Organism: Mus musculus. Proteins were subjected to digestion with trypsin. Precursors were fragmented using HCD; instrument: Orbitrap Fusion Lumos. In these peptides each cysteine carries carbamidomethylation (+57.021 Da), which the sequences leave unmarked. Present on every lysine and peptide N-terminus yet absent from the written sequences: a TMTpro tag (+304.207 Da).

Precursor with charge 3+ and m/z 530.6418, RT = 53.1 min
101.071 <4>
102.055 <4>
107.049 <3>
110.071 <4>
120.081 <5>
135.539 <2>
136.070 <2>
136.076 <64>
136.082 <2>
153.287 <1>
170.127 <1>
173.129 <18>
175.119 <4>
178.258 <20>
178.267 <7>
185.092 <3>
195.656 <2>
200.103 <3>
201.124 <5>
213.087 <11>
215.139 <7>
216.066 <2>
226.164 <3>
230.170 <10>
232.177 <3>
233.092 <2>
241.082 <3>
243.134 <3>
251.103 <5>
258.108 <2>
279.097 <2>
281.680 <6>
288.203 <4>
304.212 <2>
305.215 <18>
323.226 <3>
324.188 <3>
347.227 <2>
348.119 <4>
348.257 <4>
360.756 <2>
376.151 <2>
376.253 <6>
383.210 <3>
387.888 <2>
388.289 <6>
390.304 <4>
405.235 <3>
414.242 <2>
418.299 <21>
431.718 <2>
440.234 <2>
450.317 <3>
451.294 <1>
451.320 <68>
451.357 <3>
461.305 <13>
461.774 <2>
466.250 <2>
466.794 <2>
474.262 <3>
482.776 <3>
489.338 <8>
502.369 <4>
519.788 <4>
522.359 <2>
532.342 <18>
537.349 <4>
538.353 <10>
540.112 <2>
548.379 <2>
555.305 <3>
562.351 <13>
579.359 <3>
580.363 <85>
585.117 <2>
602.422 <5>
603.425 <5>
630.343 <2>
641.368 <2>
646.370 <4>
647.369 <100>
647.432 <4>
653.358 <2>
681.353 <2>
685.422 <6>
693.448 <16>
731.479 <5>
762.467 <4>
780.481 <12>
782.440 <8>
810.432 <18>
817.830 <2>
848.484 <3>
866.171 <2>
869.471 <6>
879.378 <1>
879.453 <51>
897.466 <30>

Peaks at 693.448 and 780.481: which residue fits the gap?
The match is serine (S): gap 87.033, residue mass 87.032.

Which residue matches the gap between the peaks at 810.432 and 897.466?
Observed difference: 87.034. Matching residue: serine (S). Residue mass: 87.032.

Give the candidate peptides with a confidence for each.
LNDYSIEK
Certainty: 99%

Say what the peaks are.
- imm. E, 102.055
- imm. Y, 136.076
- int SI-CO, 173.129
- int SI, 201.124
- int IE-CO, 215.139
- y1++, 226.164
- int YS-H2O, 233.092
- int IE, 243.134
- int YS, 251.103
- int DY, 279.097
- y2-H2O++, 281.680
- cleaved tag, 305.215
- y3++, 347.227
- a1, 390.304
- b1, 418.299
- y1, 451.320
- b2, 532.342
- y2-H2O, 562.351
- y2, 580.363
- b3-NH3, 630.343
- b3, 647.369
- y3, 693.448
- y4-H2O, 762.467
- y4, 780.481
- a4, 782.440
- b4, 810.432
- a5, 869.471
- b5-H2O, 879.453
- b5, 897.466

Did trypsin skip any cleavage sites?
Missed sites: 0.

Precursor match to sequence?
+4.9 ppm, based on a calculated m/z of 530.6392.

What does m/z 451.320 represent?
m/z 451.320 is assigned as y1, that is, the last residue (K), charge 1+.

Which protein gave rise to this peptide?
Titin (Ttn, A2ASS6), residues 8762 to 8769.